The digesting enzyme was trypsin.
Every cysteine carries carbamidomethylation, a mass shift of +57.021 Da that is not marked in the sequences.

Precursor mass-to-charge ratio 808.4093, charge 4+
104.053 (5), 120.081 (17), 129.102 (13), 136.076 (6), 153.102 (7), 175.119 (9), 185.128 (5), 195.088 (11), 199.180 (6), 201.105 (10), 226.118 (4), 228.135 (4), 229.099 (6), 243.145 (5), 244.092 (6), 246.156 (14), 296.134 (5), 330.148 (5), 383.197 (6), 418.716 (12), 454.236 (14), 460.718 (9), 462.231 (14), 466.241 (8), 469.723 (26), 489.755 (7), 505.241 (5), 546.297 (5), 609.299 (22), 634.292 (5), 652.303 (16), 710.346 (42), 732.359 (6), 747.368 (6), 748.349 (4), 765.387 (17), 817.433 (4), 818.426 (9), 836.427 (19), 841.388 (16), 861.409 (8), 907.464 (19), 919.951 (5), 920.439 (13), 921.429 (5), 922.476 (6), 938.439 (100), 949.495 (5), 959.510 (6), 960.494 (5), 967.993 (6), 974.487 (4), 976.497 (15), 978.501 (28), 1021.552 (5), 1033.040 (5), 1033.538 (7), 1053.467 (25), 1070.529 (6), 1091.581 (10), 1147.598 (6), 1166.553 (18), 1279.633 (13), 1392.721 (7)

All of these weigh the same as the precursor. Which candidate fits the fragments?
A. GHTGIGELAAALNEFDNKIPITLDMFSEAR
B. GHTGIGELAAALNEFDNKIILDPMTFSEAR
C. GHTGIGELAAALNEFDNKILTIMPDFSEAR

Option B. Matches among the b and y ions: 24 for A, 30 for B and 26 for C.

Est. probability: 0.99
Peaks accounted for: [(104.05, "Imm-M"), (120.08, "Imm-F"), (175.12, "y1+"), (185.13, "internal LA"), (195.09, "b2+"), (201.11, "internal PM-CO"), (228.14, "internal LN"), (229.10, "internal PM"), (243.15, "internal NK"), (244.09, "internal NE"), (246.16, "y2+"), (296.13, "b3+"), (330.15, "internal PMT"), (383.20, "b8++"), (418.72, "b9++"), (454.24, "b10++"), (460.72, "y8-H2O++"), (462.23, "y4+"), (466.24, "b5+"), (469.72, "y8++"), (489.76, "b11++"), (505.24, "internal FDNK"), (546.30, "b12++"), (609.30, "y5+"), (634.29, "b7-H2O+"), (652.30, "b7+"), (710.35, "y6+"), (765.39, "b8+"), (836.43, "b9+"), (841.39, "y7+"), (907.46, "b10+"), (919.95, "b18++"), (938.44, "y8+"), (960.49, "b11-H2O+"), (967.99, "b19-NH3++"), (976.50, "b19++"), (978.50, "b11+"), (1033.04, "b20++"), (1033.54, "b20++ isotope"), (1053.47, "y9+"), (1070.53, "y18++"), (1091.58, "b12+"), (1166.55, "y10+"), (1279.63, "y11+"), (1392.72, "y12+")]